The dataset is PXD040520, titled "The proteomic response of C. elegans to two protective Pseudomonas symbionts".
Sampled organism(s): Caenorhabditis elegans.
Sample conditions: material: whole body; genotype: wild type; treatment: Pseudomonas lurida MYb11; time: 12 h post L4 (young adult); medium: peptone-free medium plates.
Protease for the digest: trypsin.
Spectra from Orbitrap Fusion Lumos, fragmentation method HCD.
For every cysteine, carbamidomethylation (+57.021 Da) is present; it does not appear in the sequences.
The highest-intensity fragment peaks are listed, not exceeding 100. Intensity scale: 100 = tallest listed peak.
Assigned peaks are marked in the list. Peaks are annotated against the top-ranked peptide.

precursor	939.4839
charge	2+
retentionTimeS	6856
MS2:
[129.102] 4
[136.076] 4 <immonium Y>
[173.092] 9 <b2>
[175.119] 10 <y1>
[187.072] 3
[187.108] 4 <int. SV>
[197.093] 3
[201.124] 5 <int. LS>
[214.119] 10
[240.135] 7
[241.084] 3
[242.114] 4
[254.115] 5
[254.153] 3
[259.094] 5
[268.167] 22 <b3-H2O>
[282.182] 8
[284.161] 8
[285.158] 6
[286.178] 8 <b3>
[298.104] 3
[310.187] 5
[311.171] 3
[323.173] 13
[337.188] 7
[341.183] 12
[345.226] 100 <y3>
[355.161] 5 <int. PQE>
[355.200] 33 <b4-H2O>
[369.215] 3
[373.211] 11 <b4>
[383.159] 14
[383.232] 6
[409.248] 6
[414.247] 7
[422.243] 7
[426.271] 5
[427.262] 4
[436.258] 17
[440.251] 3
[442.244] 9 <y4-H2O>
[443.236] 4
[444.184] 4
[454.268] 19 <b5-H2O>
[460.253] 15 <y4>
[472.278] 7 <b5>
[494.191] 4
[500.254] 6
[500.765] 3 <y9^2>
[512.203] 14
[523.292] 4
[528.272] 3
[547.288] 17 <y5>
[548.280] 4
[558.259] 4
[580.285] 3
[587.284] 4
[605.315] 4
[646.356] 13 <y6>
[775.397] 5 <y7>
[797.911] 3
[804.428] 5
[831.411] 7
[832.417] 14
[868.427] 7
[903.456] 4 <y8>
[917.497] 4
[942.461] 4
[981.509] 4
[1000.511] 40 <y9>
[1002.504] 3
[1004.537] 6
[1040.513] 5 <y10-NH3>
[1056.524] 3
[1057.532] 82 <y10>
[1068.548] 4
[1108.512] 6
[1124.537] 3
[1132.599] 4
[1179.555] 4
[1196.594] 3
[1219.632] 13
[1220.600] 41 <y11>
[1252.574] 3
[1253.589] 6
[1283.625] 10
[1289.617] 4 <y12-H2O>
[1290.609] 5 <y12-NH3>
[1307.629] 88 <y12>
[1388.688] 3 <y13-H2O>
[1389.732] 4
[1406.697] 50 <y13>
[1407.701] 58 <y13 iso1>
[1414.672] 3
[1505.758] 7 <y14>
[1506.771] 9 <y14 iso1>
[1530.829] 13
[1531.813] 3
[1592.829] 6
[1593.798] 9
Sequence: ATLSVVSYGPQEVSN[Deamidated]GLR (confidence 99%)
Mods: deamidation on N15 | Theoretical neutral mass: 1876.9531 Da | Bonds covered: 15 of 17 | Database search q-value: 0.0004 | From protein: Basement membrane proteoglycan (unc-52, Q06561) | Location: 127-144 | Neutral mass: 1876.953 Da | Order not shown by the fragments: A1-T2, G16-L17